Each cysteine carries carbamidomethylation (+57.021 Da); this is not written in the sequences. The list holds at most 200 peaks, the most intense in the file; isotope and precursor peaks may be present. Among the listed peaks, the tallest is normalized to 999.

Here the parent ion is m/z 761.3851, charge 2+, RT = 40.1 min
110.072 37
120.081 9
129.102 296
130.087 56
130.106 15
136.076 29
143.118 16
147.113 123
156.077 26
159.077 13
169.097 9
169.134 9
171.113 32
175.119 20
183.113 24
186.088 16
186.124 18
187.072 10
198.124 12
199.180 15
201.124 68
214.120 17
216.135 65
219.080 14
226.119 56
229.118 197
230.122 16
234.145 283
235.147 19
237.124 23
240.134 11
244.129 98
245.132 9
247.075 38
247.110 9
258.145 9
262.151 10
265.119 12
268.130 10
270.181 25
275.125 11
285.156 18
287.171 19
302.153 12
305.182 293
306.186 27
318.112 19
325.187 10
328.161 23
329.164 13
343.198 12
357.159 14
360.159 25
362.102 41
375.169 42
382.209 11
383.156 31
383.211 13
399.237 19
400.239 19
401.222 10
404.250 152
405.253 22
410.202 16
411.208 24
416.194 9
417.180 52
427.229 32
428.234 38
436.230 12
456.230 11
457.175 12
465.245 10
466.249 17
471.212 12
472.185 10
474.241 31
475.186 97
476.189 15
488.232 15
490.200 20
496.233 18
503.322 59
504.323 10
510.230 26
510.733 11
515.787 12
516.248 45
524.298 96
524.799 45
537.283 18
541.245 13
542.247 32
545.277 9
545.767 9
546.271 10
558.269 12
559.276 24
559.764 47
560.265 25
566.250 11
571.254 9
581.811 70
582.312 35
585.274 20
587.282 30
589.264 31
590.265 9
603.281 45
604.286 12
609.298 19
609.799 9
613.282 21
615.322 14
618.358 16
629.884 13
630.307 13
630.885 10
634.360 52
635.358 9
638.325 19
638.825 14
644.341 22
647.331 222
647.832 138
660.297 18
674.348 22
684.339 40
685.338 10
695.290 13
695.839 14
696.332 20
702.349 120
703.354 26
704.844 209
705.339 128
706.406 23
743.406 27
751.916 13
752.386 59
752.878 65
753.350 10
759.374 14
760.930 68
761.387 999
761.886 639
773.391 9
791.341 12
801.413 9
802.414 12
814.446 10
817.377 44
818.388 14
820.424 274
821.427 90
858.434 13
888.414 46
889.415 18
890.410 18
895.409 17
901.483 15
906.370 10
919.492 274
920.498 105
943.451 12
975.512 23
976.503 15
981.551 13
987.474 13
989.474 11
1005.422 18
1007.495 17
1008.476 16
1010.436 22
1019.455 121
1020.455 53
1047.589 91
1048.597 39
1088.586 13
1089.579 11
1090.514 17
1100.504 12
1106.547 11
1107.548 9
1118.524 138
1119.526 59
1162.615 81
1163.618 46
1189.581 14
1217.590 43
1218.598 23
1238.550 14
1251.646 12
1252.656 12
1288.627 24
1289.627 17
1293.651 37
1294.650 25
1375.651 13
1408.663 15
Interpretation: IDMDKVDAMVVASK
Posterior probability: 0.99
Next best: -
Mods: none
Mass error: -1.4 ppm
Intensity explained: 82%
Bonds covered: 13 of 13
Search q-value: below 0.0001
Organism: Photorhabdus laumondii
Residues whose order the peaks leave open: none
What each peak is: 129.10 -> y1-H2O; 130.09 -> y1-NH3; 130.11 -> y1-H2O 13C; 143.12 -> internal VA-CO; 147.11 -> y1; 159.08 -> internal AS; 171.11 -> internal VA; 187.07 -> internal DA; 201.12 -> a2; 216.14 -> y2-H2O; 219.08 -> internal DM-CO; 229.12 -> b2; 230.12 -> b2 13C; 234.15 -> y2; 235.15 -> y2 13C; 240.13 -> internal VAS-H2O; 244.13 -> internal DK; 245.13 -> internal DK 13C; 247.08 -> internal DM; 258.15 -> internal VAS; 270.18 -> internal VVA; 287.17 -> y3-H2O; 302.15 -> internal AMV; 305.18 -> y3; 306.19 -> y3 13C; 318.11 -> internal DAM; 343.20 -> internal DKV; 360.16 -> b3; 362.10 -> internal DMD; 375.17 -> internal MDK; 401.22 -> internal AMVV; 404.25 -> y4; 405.25 -> y4 13C; 417.18 -> internal VDAM; 457.18 -> b4-H2O; 474.24 -> internal MDKV; 475.19 -> b4; 476.19 -> b4 13C; 490.20 -> internal DMDK; 503.32 -> y5; 504.32 -> y5 13C; 510.23 -> b9^2; 510.73 -> b9^2 13C; 515.79 -> y10-NH3^2; 524.30 -> y10^2; 524.80 -> y10^2 13C; 559.76 -> b10^2; 560.27 -> b10^2 13C; 581.81 -> y11^2; 582.31 -> y11^2 13C; 585.27 -> b5-H2O; 603.28 -> b5; 604.29 -> b5 13C; 609.30 -> b11^2; 609.80 -> b11^2 13C; 634.36 -> y6; 635.36 -> y6 13C; 638.33 -> y12-H2O^2; 638.83 -> y12-H2O^2 13C; 647.33 -> y12^2; 647.83 -> y12^2 13C; 674.35 -> a6; 684.34 -> b6-H2O; 685.34 -> b6-H2O 13C; 695.84 -> y13-H2O^2; 696.33 -> y13-NH3^2; 702.35 -> b6; 703.35 -> b6 13C; 704.84 -> y13^2; 705.34 -> y13^2 13C; 752.39 -> p-H2O^2; 752.88 -> p-NH3^2; 761.39 -> p^2; 761.89 -> p^2 13C; 802.41 -> y8-H2O; 817.38 -> b7; 818.39 -> b7 13C; 820.42 -> y8; 821.43 -> y8 13C; 888.41 -> b8; 889.42 -> b8 13C; 890.41 -> b8 13C2; 901.48 -> y9-H2O; 919.49 -> y9; 920.50 -> y9 13C; 1019.46 -> b9; 1020.46 -> b9 13C; 1047.59 -> y10; 1048.60 -> y10 13C; 1090.51 -> a10; 1100.50 -> b10-H2O; 1118.52 -> b10; 1119.53 -> b10 13C; 1162.62 -> y11; 1163.62 -> y11 13C; 1189.58 -> a11; 1217.59 -> b11; 1218.60 -> b11 13C; 1288.63 -> b12; 1289.63 -> b12 13C; 1293.65 -> y12; 1294.65 -> y12 13C; 1375.65 -> b13

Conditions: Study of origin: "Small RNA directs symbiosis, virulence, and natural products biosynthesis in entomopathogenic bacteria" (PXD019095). Organism of origin: Photorhabdus laumondii. Protein cleavage by trypsin. MS used: Q Exactive.